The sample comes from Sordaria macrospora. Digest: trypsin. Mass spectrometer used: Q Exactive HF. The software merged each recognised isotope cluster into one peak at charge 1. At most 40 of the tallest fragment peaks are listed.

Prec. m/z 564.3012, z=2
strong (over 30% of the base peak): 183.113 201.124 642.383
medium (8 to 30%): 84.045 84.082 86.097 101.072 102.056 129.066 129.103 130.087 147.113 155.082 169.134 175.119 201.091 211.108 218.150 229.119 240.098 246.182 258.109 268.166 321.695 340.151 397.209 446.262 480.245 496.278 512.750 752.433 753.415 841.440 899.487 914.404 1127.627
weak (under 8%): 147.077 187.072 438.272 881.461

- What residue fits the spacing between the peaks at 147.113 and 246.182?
  Taking the difference yields 99.069, in agreement with valine (V), residue mass 99.068.

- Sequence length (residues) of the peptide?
  The peptide has 10 residues.

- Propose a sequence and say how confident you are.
  EVEQPVAEVK 99%

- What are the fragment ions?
  y1 147.113, y2 246.182, y4 446.262, y6 642.383, y6 2+ 321.695, y8 899.487, b2 229.119, y1-H2O 129.103, y1-NH3 130.087, y7-H2O 752.433, y7-NH3 753.415, b2-H2O 211.108, b3-H2O 340.151, a1 102.056, a2 201.124, internal EQ-H2O 240.098, internal EQ 258.109, internal PVA 268.166, internal PVAE 397.209, internal PVAEV 496.278, imm(E-H2O) 84.045, imm(K-NH3) 84.082, imm(Q) 101.072

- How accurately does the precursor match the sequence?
  The error is +0.7 ppm relative to the theoretical m/z of 564.3008.

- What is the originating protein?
  Uncharacterized protein (SMACR_03978, A0A8S9A0S3), residues 188 to 197.

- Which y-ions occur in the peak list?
  y1, y2, y4, y6 and y8.

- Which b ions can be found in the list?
  b2.